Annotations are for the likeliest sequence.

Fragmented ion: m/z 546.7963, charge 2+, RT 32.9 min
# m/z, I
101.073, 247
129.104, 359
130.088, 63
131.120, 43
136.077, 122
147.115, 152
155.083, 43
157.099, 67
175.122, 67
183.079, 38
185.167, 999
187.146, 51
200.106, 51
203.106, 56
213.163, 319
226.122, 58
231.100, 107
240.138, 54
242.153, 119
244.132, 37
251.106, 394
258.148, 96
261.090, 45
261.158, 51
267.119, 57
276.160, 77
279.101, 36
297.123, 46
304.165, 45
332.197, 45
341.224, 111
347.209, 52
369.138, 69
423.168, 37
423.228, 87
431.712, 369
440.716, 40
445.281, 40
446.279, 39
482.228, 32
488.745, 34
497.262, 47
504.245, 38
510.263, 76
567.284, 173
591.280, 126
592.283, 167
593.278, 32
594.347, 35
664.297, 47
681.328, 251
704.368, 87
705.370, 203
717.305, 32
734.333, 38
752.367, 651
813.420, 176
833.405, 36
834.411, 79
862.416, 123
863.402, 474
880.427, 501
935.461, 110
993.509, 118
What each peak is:
y1 147.115
y2 276.160
y3 423.228
y4 510.263
y5 567.284
y6 681.328
y7 752.367
y8 880.427
y8 2+ 440.716
y9 993.509
y9 2+ 497.262
b2 213.163
b3 341.224
y1-H2O 129.104
y1-NH3 130.088
y2-H2O 258.148
y6-NH3 664.297
y8-H2O 862.416
y8-NH3 863.402
y8-H2O 2+ 431.712
y9-NH3 2+ 488.745
a2 185.167
int QA 200.106
int LQ 242.153
immonium Q 101.073
Putative IDs:
* VLQANGSFEK: 99%
Mods: none
Calculated monoisotopic mass: 1091.5611 Da
Error: +15.5 ppm
Bonds covered: 9 of 9
Taxon: Leuconostoc gasicomitatum
Observed mass: 1091.578 Da
Stretches of unproven order: none
Apparently also in the isolation window: GVTELSAEER, 2+, precursor 545.78. Ions: b2 157.099, y1 175.122, y2 304.165, y4 504.245, y5 591.280, y6 704.368, y7 833.405

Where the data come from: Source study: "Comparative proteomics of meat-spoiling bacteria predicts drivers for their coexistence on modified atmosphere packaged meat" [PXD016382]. Digestion protease: trypsin. Fragmentation: HCD; instrument: Q Exactive HF-X.